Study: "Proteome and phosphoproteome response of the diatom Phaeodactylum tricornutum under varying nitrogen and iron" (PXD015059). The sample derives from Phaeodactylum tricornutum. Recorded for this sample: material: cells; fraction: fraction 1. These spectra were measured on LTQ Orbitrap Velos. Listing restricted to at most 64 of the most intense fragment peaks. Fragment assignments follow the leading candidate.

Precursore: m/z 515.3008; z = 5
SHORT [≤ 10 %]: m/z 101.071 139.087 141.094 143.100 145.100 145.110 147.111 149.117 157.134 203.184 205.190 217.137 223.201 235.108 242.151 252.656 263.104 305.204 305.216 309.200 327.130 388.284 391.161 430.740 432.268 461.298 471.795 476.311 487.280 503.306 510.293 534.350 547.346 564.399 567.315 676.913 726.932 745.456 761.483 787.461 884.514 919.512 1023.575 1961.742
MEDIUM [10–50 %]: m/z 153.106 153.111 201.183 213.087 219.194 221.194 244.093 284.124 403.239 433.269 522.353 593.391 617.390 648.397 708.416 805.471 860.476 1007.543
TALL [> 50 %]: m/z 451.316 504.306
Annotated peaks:
ion	m/z
y1 +K[iTRAQ8plex]	451.316
y2 +A	522.353
y3 +A	593.391
y4 +D	708.416
y5 +P	805.471
y5 2+	403.239
y6 +N	919.512
y8 2+ +TK[iTRAQ8plex]	726.932
b1 +[iTRAQ8plex]-Q	433.269
b2 +A	504.306
b3 +I	617.390
b4 +Q	745.456
b5 +D	860.476
b6 +F	1007.543
b10 2+	884.514
y5-H2O	787.461
b2-NH3	487.280
a2	476.311
internal PD	213.087
internal DF-CO	235.108
internal IQ	242.151
internal QD	244.093
internal DF	263.104
internal PDA	284.124
internal NPD	327.130
internal QDF	391.161
internal TK[iTRAQ8plex]	534.350
internal K[iTRAQ8plex]N	547.346
internal TK[iTRAQ8plex]N	648.397
internal LTK[iTRAQ8plex]N	761.483
Imm-Q	101.071
intact tag	305.216
Matches:
1. [iTRAQ8plex]-QAIQDFLTK[iTRAQ8plex]NPDAAK[iTRAQ8plex]: confident, 99%
Elemental formula: C94[13C]21H190N29[15N]3O33; Backbone bonds with an ion: 13 of 14